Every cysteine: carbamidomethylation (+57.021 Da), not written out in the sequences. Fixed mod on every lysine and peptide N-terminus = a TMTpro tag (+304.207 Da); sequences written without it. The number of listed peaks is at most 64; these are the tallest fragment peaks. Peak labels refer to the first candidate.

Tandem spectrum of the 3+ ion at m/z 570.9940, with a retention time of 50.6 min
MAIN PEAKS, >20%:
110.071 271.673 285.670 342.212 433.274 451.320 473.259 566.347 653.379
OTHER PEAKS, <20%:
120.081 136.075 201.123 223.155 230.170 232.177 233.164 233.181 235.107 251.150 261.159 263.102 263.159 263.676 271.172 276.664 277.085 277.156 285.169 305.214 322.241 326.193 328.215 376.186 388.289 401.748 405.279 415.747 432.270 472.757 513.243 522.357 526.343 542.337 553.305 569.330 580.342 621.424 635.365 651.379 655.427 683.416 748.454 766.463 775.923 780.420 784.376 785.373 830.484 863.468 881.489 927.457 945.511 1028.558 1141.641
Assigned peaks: y1 +K = 451.32 | y2 +D = 566.35 | y3 +S = 653.38 | y4 +L = 766.46 | y5 +D = 881.49 | y6 +F = 1028.56 | y7 +L = 1141.64 | b1 +Q = 433.27 | b2^2 +H = 285.67 | b3 +L = 683.42 | b3^2 = 342.21 | b4 +F = 830.48 | b4^2 = 415.75 | b5 +D = 945.51 | b5^2 = 473.26 | y3-18 = 635.37 | y4-18 = 748.45 | b2-17 = 553.31 | b2-18^2 = 276.66 | b2-17^2 = 277.16 | a1 = 405.28 | a2 = 542.34 | a3 = 655.43 | int LS = 201.12 | int HL-28 = 223.16 | int LF-28 = 233.16 | int FD-28 = 235.11 | int HL = 251.15 | int LF = 261.16 | int FD = 263.10 | int LFD = 376.19 | int HLFD = 513.24 | H immonium = 110.07 | F immonium = 120.08 | tag ion = 305.21
ID: QHLFDLSDK, firm, 99%
Chemical formula: C65[13C]14H125N15[15N]4O22 | Monoisotopic mass: 1709.9598 Da | Backbone bonds with an ion: 8 of 8 | Taxon: Homo sapiens

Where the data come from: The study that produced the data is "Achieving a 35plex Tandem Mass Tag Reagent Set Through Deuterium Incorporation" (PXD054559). The biological material was derived from Homo sapiens. Conditions of this sample: material: cells. The peptides result from digestion with trypsin. Peptide fragmentation: HCD.